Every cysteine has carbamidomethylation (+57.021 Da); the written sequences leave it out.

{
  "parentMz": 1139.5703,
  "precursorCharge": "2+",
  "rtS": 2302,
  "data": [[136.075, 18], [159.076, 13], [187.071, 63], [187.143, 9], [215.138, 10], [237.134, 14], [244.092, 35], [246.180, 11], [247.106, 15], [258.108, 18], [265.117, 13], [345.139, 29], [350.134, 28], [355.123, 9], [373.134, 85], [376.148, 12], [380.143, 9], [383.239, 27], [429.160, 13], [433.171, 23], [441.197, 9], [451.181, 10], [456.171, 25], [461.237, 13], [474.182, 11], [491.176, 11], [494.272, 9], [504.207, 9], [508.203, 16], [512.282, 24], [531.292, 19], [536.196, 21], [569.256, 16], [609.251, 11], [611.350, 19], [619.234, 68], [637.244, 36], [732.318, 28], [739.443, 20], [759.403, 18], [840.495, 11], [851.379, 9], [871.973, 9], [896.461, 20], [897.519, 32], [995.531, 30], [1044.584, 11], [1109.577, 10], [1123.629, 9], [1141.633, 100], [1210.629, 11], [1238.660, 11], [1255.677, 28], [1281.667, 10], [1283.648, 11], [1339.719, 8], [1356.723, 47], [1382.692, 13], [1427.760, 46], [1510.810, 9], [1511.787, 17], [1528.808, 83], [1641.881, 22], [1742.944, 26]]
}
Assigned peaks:
1141.633 y10
373.134 b4
1528.808 y14
619.234 b6-18
187.071 b2
1356.723 y12
1427.760 y13
637.244 b6
244.092 b3
897.519 y8
345.139 a4
350.134 internal GEY
1255.677 y11
732.318 b7-18
383.239 y3
1742.944 y16
512.282 y4
1641.881 y15
536.196 b5
739.443 y6
531.292 internal PFGTK
611.350 y5
258.108 internal AGE
136.075 imm. Y
1511.787 y14-17
508.203 a5
247.106 internal YT-18
237.134 internal HV
265.117 internal YT
159.076 a2
609.251 a6
1044.584 y9
1238.660 y11-17
840.495 y7
246.180 y2
451.181 internal GEYT
215.138 internal TI
851.379 b8
355.123 b4-18
187.143 internal TI-28
1510.810 y14-18
494.272 y4-18
1123.629 y10-18
871.973 y16^2
Best candidate: DAGEYTITATNPFGTKVEHVK
ID confidence: 99%
Close rivals: none found
Mods: none
Bond coverage: 18 of 20
Organism: Homo sapiens
Residues whose order the peaks leave open: D1-A2, V20-K21

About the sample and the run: The origin of the sample is Homo sapiens. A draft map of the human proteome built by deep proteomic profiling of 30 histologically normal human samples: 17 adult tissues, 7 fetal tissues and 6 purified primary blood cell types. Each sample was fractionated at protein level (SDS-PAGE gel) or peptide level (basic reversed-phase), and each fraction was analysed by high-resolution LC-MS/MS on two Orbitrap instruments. Conditions of this sample: clinical group: histologically normal; time: fetal; material: heart; extract: basic reversed-phase peptide fractionation; method: basic reversed-phase fractionation, LTQ Orbitrap Elite; fraction: 02. The sample was digested using trypsin. Fragmentation used: HCD.